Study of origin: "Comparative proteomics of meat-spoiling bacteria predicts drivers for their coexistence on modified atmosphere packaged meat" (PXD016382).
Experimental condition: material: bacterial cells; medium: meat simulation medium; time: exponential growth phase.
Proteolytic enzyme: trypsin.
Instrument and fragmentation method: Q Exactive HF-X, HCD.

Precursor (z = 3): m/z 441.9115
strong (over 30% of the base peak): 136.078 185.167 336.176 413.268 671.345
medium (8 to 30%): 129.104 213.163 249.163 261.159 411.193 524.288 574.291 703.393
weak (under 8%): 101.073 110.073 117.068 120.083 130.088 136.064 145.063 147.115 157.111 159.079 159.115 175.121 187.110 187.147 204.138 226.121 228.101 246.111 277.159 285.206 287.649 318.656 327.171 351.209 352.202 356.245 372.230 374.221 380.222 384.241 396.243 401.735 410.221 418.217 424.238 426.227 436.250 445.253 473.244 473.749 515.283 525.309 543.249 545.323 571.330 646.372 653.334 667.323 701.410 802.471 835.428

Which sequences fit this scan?
YLTGSVGTGANKR, confident

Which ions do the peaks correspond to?
136.078 immonium Y | 157.111 y1-H2O | 175.121 y1 | 228.101 internal-TGS-H2O | 246.111 internal-TGS | 249.163 a2 | 277.159 b2 | 285.206 y2-H2O | 352.202 y7(2+) | 401.735 y8(2+) | 436.250 y9-H2O(2+) | 445.253 y9(2+) | 515.283 y11-H2O(2+) | 524.288 y11(2+) | 545.323 y5 | 646.372 y6 | 703.393 y7 | 802.471 y8

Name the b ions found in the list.
b2.